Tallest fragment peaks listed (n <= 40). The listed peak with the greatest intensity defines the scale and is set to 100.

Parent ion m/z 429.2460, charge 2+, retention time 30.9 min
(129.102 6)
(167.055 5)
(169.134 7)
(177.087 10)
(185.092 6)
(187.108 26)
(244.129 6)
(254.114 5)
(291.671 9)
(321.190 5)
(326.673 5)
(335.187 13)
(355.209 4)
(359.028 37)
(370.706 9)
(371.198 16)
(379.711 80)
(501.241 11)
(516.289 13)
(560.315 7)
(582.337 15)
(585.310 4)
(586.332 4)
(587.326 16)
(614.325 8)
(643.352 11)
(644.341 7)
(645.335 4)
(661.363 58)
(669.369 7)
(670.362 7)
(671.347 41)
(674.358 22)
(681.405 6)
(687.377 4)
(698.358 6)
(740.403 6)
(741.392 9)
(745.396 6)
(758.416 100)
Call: VPTRLNSA, 98%
Modified residues: none
Precursor error: +0.9 ppm
Protein match: Complement decay-accelerating factor (CD55, P08174)
Position in protein: 100-107
Order taken from the database: R4-N6, S7-A8
Peak labels:
177.087 y2
560.315 y5
661.363 y6
758.416 y7
379.711 y7++
681.405 b6
643.352 y6-H2O
644.341 y6-NH3
740.403 y7-H2O
741.392 y7-NH3
370.706 y7-H2O++
371.198 y7-NH3++
169.134 a2
355.209 internal PTR
582.337 internal PTRLN
669.369 internal PTRLNS

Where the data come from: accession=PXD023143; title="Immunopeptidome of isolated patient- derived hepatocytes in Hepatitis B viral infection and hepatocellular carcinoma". Sample from Homo sapiens. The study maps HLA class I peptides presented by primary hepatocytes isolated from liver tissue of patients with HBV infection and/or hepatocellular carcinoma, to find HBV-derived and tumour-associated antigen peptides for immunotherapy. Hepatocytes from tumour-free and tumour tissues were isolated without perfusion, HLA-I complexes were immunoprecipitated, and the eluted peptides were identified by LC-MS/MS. Conditions of this sample: extract: HLA-I bound peptides (immunoprecipitation). Protease digestion: not performed. MS2 spectra: HCD, acquired on Orbitrap Fusion Lumos.